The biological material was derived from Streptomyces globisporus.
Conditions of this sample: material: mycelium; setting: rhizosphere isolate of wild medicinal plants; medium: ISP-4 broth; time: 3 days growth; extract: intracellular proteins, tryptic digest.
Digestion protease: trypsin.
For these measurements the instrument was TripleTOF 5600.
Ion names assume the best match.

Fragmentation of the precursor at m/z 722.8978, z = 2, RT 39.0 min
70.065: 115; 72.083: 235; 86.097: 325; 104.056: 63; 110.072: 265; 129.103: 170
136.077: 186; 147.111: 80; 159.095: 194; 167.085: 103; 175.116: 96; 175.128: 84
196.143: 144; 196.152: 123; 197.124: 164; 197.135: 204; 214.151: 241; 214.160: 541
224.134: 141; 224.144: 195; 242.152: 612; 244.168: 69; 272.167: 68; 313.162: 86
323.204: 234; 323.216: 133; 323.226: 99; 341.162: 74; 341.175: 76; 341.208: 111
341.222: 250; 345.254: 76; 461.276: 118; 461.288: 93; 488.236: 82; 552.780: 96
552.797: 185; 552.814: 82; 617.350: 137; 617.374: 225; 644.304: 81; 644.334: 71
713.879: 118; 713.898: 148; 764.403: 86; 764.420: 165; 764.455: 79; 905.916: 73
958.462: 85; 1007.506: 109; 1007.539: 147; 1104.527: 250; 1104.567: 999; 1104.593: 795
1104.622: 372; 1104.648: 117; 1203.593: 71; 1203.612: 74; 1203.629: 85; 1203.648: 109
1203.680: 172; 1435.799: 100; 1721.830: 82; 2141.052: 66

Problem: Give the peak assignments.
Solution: y1 at 147.11; y5 at 461.28; y7 at 617.35; y8 at 764.42; y10 at 1007.54; y11 at 1104.59; y11 2+ at 552.80; y12 at 1203.65; b2 at 242.15; b3 at 341.22; y1-H2O at 129.10; b2-H2O at 224.14; b3-H2O at 323.20; a2 at 214.15; prec-H2O 2+ at 713.90; internal PGW at 341.16; imm P at 70.07; imm V at 72.08; imm L/I at 86.10; imm W at 159.10

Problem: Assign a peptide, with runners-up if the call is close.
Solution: QIVPGWFGVGSGLK (confidence 99%)

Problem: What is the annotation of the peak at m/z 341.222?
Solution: m/z 341.222, ion b3, the first 3 residues (QIV), charge 1+.

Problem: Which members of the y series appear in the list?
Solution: y1, y5, y7, y8, y10, y11 and y12.

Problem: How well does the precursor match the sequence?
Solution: The error is -4.4 ppm, given a calculated m/z of 722.9010.